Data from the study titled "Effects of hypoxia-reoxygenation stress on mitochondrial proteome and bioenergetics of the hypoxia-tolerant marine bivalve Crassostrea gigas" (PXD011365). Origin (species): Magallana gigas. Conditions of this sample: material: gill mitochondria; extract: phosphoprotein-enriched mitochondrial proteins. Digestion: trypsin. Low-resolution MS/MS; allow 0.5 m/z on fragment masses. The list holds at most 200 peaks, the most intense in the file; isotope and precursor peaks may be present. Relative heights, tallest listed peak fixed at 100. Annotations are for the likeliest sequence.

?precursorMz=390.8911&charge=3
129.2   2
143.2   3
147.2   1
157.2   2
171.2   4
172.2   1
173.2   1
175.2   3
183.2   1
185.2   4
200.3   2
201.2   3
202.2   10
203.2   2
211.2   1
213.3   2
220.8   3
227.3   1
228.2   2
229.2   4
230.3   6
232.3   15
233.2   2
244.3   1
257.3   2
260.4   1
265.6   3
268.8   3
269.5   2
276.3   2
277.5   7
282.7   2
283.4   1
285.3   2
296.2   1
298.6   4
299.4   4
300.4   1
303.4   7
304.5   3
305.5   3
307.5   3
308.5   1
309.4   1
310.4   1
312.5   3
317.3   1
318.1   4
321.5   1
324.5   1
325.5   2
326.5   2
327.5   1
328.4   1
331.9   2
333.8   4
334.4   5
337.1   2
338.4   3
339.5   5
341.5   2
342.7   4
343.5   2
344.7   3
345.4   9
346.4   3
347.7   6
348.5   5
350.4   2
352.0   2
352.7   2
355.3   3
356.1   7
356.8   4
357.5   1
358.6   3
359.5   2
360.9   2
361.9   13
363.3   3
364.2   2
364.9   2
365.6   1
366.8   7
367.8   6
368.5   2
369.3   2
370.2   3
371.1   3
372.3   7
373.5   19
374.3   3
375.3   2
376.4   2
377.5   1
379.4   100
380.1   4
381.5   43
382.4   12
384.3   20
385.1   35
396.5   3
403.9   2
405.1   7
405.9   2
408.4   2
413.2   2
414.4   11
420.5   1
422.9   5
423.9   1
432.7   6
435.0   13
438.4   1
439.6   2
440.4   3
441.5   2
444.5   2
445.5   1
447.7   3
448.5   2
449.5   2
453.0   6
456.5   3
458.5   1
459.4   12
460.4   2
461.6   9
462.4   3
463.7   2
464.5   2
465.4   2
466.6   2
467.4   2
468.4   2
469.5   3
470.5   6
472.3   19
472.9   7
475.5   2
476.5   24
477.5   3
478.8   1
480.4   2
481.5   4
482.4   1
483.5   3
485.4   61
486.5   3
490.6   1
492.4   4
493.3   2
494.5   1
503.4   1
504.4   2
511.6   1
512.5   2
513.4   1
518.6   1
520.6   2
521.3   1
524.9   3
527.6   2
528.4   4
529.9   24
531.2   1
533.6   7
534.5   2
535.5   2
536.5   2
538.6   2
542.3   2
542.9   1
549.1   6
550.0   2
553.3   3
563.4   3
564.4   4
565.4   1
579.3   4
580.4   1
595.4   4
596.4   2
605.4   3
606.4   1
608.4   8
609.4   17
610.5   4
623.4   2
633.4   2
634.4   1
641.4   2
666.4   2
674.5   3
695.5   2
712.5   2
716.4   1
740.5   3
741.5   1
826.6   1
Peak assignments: y9^2+ at 485.4; precursor-H2O^3+ at 385.1; y9-H2O^2+ at 476.5; y2 at 232.3; y8^2+ at 435.0; y4 at 459.4; b2 at 202.2; y3 at 345.4; b9-H2O^2+ at 461.6; b5 at 528.4; y7 at 740.5; y4 13C at 460.4; b6 at 641.4; b7 at 712.5; y7 13C at 741.5
Peptide candidates: {"SNTKPIANLGR": "99%"}
Modified residues: none | Mass error: -0.2 ppm | Bonds covered: 8 of 10 | Protein: Cytochrome b-c1 complex subunit Rieske, mitochondrial (C9WSW8) | Residues: 25-35 | Organism: Magallana gigas | Residues whose order the peaks leave open: S1-N2, G10-R11